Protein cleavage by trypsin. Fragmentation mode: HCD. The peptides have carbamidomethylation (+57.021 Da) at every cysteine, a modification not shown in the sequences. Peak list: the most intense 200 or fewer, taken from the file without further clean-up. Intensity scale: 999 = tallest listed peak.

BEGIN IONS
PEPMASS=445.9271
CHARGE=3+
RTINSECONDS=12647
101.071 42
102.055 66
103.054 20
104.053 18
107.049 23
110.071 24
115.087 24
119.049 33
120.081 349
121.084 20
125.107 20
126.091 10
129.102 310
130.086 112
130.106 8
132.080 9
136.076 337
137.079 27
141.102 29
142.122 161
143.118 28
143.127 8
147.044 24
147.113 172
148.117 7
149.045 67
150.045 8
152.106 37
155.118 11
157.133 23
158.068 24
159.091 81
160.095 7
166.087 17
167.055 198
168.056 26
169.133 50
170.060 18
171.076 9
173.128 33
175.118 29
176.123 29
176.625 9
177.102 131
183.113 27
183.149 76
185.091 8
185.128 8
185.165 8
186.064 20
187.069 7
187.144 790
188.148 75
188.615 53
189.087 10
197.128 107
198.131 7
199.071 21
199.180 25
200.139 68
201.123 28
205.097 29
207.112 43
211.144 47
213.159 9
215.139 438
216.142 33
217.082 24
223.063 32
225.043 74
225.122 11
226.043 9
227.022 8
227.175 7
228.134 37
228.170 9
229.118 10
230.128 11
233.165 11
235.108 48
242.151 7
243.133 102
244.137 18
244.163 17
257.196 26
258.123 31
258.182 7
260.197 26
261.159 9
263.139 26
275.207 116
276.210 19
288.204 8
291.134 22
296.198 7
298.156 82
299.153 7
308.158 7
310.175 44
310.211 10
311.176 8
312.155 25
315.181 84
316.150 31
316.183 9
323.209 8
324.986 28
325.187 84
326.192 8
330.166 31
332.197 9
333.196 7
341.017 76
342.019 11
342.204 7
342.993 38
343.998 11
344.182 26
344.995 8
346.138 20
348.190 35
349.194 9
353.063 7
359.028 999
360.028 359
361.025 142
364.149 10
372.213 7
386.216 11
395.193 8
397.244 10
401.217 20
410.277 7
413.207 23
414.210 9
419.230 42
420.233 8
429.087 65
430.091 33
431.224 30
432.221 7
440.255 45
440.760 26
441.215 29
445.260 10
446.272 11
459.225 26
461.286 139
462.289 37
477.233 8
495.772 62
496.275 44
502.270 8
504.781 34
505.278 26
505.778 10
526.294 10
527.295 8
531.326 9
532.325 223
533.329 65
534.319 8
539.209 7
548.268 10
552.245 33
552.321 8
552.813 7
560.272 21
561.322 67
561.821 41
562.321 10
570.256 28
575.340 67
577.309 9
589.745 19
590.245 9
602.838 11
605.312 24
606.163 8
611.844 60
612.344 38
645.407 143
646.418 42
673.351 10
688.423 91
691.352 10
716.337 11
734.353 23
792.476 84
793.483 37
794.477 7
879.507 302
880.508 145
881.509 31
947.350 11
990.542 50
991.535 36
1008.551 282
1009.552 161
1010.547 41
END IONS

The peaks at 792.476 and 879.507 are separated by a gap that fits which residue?
Taking the difference yields 87.031, in agreement with serine (S), residue mass 87.032.

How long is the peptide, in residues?
The peptide is 11 residues long.

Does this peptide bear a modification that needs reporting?
No, nothing to report.

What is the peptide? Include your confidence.
ITLESFLAWKK
Confidence: 0.99

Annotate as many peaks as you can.
102.055 immonium E | 120.081 immonium F | 121.084 immonium F M+1 | 129.102 y1-H2O | 130.086 y1-NH3 | 130.106 y1-H2O M+1 | 147.113 y1 | 148.117 y1 M+1 | 157.133 int LA-CO | 159.091 immonium W | 160.095 immonium W M+1 | 185.128 int LA | 187.144 a2 | 188.148 a2 M+1 | 189.087 int ES-CO | 197.128 b2-H2O | 198.131 b2-H2O M+1 | 199.071 int ES-H2O | 207.112 int SF-CO | 215.139 b2 | 216.142 b2 M+1 | 217.082 int ES | 225.122 int LE-H2O | 230.128 int AW-CO | 233.165 int FL-CO | 235.108 int SF | 243.133 int LE | 244.137 int LE M+1 | 257.196 y2-H2O | 258.123 int AW | 258.182 y2-NH3 | 261.159 int FL | 275.207 y2 | 276.210 y2 M+1 | 310.211 b3-H2O | 312.155 int LES-H2O | 315.181 int WK | 316.183 int WK M+1 | 323.209 y5++ | 330.166 int LES | 332.197 int FLA | 344.182 int TLE | 346.138 int ESF-H2O | 348.190 int SFL | 349.194 int SFL M+1 | 364.149 int ESF | 386.216 int AWK | 419.230 int SFLA | 420.233 int SFLA M+1 | 440.255 y7++ | 440.760 y7++ M+1 | 461.286 y3 | 462.289 y3 M+1 | 477.233 int LESF | 495.772 y8-H2O++ | 496.275 y8-H2O++ M+1 | 504.781 y8++ | 505.278 y8++ M+1 | 505.778 y8++ M+2 | 532.325 y4 | 533.329 y4 M+1 | 552.321 y9-H2O++ | 552.813 y9-NH3++ | 561.322 y9++ | 561.821 y9++ M+1 | 562.321 y9++ M+2 | 602.838 y10-H2O++ | 611.844 y10++ | 612.344 y10++ M+1 | 645.407 y5 | 673.351 b6-H2O | 792.476 y6 | 793.483 y6 M+1 | 879.507 y7 | 880.508 y7 M+1 | 881.509 y7 M+2 | 990.542 y8-H2O | 1008.551 y8 | 1009.552 y8 M+1 | 1010.547 y8 M+2

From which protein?
Zinc finger CCCH domain-containing protein 15 (ZC3H15, Q8WU90), residues 250 to 260.

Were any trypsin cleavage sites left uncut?
Yes, 1; the enzyme did not cut after K10.